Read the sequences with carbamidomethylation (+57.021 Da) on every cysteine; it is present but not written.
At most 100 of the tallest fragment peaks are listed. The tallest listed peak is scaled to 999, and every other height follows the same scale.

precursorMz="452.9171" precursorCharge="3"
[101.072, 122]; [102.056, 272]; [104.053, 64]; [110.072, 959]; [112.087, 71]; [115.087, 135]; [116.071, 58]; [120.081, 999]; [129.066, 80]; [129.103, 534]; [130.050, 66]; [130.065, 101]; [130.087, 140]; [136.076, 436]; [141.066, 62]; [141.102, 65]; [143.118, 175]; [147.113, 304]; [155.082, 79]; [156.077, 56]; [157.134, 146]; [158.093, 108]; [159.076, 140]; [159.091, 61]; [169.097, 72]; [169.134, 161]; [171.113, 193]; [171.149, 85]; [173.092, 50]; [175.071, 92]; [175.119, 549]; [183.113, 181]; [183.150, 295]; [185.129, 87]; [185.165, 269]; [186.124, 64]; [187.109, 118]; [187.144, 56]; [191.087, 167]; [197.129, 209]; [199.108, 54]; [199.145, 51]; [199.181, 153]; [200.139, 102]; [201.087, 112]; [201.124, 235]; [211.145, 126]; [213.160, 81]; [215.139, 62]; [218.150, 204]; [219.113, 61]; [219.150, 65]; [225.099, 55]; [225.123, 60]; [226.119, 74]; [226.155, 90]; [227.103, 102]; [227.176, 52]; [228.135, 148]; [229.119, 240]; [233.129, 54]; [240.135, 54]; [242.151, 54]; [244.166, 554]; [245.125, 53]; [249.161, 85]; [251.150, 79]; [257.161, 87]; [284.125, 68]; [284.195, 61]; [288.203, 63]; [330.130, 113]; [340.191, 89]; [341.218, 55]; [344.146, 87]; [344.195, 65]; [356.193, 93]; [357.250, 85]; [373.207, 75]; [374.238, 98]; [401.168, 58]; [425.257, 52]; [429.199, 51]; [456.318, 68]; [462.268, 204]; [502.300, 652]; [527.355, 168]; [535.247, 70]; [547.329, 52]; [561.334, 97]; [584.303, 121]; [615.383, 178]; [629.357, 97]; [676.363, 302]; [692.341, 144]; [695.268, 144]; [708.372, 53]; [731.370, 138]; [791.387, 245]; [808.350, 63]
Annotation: y1 +K = 147.113, y2 +A = 218.150, y4 +GV = 374.238, y6 +GA = 502.300, y7 +L = 615.383, b2 +VE = 229.119, b4 +EA = 429.199, y1-H2O = 129.103, y1-NH3 = 130.087, y2-H2O = 200.139, a2 = 201.124, E immonium = 102.056
Top hit: VEEAAELLGAGVAK (90%)
Mods: none; Calculated monoisotopic mass: 1355.7296 Da; Matched intensity: 20%; Bond coverage: 7 of 13; Protein match: Thiamine pyrophosphate-containing protein YdaP (ydaP, A0ABY3YWH3)

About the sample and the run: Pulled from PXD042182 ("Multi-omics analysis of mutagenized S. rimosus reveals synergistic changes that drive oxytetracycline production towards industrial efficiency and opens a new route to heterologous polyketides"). Sample origin: Streptomyces rimosus subsp. rimosus. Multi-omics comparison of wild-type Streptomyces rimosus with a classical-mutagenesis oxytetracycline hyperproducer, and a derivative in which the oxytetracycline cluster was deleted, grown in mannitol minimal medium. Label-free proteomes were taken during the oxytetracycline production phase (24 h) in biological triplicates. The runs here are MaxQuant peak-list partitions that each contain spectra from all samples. Conditions of this sample: material: cells. The proteins were cleaved with trypsin. The instrument was Q Exactive HF. Fragments with a clear isotope pattern were recalculated as singly charged ions.